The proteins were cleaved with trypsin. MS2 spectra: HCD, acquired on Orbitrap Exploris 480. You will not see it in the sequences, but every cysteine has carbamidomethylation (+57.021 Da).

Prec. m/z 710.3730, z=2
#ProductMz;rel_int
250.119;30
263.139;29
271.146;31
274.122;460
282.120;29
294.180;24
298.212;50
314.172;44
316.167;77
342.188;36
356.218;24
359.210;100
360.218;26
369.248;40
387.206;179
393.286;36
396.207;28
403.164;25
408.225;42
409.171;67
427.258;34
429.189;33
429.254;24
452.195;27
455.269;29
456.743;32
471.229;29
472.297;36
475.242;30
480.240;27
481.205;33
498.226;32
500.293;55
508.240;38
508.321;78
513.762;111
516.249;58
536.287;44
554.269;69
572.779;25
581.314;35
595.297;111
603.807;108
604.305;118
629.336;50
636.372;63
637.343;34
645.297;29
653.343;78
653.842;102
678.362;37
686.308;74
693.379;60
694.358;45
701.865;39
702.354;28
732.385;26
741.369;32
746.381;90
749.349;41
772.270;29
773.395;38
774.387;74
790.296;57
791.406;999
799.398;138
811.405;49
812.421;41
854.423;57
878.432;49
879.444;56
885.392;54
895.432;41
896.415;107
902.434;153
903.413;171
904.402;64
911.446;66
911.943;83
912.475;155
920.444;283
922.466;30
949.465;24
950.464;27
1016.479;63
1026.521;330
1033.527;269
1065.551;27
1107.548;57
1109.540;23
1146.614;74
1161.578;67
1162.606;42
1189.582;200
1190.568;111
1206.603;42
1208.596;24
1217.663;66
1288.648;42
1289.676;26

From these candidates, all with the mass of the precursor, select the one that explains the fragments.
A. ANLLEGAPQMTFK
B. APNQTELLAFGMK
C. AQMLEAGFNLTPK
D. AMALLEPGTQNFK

It's D: AMALLEPGTQNFK. For the b and y ions, the match counts are 2 for A, 0 for B, 0 for C and 14 for D.

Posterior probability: 90%
Fragment ions:
b3 274.122
y2 294.180
internal-ALL 298.212
internal-MAL 316.167
internal-LLE 356.218
a4 359.210
b4 387.206
y7++ 396.207
y3 408.225
internal-ALLE 427.258
internal-MALL 429.254
a5 472.297
b5 500.293
y4 536.287
b6 629.336
internal-PGTQNF 645.297
y6 694.358
prec-NH3++ 701.865
y7-H2O 773.395
y7-NH3 774.387
y7 791.406
y8-H2O 902.434
y8-NH3 903.413
y8 920.444
y9 1033.527
b11-NH3 1109.540
y10 1146.614
y11 1217.663